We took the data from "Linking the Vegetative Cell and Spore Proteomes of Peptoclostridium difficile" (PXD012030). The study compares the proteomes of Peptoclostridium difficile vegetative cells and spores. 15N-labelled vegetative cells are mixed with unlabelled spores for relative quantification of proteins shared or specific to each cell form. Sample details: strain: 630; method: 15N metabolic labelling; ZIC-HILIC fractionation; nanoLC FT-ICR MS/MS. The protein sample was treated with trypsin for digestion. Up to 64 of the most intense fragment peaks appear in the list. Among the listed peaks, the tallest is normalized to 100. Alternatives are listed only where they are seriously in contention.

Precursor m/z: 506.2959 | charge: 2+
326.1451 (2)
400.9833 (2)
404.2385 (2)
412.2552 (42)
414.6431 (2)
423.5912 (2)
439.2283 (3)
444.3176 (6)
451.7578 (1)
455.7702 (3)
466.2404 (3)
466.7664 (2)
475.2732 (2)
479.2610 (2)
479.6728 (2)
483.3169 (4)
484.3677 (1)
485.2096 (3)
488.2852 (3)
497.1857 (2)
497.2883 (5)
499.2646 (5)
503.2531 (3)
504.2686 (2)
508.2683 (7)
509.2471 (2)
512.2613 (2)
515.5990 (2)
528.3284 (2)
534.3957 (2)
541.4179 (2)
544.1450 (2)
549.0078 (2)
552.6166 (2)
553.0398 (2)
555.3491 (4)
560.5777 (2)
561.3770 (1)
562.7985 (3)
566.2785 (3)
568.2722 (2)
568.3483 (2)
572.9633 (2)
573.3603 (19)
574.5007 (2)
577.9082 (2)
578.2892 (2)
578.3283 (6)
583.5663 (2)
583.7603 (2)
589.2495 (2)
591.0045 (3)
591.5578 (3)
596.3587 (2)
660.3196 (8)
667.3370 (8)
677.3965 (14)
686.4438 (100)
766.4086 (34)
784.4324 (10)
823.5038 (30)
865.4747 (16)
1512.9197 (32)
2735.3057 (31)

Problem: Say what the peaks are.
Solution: 444.3176 y4 | 573.3603 y5 +E | 686.4438 y6 +I | 823.5038 y7 +H | 412.2552 y7(2+) | 455.7702 y8(2+) +S | 326.1451 b3 +TSH | 439.2283 b4 +I | 568.2722 b5 +E | 667.3370 b6 +V | 766.4086 b7 +V | 865.4747 b8 +V | 555.3491 y5-H2O | 497.2883 precursor-H2O(2+) | 479.2610 HIEV internal

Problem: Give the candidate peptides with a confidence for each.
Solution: TSHIEVVVK - very strong

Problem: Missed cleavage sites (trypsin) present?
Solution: Missed cleavages: none.

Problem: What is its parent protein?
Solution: Large ribosomal subunit protein uL22 (rplV, Q18CG1), residues 100 to 108.